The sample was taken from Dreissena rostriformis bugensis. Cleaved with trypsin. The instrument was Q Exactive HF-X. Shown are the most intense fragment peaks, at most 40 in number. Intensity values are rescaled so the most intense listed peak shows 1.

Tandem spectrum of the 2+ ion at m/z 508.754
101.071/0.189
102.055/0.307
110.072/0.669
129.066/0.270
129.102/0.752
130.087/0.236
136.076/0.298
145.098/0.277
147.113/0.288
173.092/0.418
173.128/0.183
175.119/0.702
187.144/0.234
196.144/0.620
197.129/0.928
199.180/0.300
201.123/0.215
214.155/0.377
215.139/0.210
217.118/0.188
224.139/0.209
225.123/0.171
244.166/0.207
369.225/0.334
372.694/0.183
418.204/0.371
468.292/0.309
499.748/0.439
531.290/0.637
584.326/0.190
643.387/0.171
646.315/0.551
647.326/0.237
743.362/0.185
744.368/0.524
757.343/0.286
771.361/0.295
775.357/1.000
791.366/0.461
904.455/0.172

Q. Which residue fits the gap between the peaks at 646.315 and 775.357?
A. Spacing 129.042 -> glutamate (E), residue mass 129.043.

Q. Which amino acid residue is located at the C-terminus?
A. The residue is arginine (R).

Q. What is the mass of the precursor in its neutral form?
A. Applying (m/z − 1.00728) × 2 yields 1015.493 Da.

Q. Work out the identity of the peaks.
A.
101.071  a1
102.055  imm. E
175.119  y1
214.155  a2
224.139  b2-H2O
225.123  b2-NH3
418.204  y3
499.748  precursor-H2O++
531.290  y4
646.315  y5
757.343  y6-H2O
775.357  y6

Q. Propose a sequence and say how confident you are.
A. QIEDLNER (99%)

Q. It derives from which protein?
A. FERM domain-containing protein (DPMN_091496, A0A9D4R008, Dreissena polymorpha), residues 988 to 995 (shared; other genes: 1).

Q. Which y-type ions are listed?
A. y1, y3, y4, y5 and y6.

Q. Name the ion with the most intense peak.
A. m/z 775.357 is due to y6, that is, the last 6 residues (EDLNER), charge 1+.